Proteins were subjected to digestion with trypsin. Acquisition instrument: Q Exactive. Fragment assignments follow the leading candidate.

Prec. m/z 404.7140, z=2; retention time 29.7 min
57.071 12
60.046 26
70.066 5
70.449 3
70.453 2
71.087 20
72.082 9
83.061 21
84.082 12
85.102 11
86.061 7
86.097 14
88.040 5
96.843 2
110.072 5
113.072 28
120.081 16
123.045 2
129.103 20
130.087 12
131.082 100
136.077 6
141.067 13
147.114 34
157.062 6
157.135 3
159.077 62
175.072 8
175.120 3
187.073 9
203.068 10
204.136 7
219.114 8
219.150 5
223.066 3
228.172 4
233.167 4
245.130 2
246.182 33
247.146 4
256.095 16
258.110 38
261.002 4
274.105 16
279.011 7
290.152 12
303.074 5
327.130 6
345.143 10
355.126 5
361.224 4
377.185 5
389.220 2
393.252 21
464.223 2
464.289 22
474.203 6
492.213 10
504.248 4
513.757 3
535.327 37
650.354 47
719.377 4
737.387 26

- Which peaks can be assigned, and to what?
    147.114 y1
  246.182 y2
  393.252 y3
  464.289 y4
  535.327 y5
  650.354 y6
  737.387 y7
  159.077 b2
  274.105 b3
  345.143 b4
  129.103 y1-H2O
  130.087 y1-NH3
  228.172 y2-H2O
  719.377 y7-H2O
  141.067 b2-H2O
  256.095 b3-H2O
  327.130 b4-H2O
  131.082 a2
  175.072 internal-SD-CO
  187.073 internal-DA
  203.068 internal-SD
  219.114 internal-AF
  219.150 internal-FV-CO
  247.146 internal-FV
  258.110 internal-DAA
  290.152 internal-AAF
  389.220 internal-AAFV
  60.046 imm S
  72.082 imm V
  84.082 imm K-NH3
  88.040 imm D
  120.081 imm F

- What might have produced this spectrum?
  ASDAAFVK 99%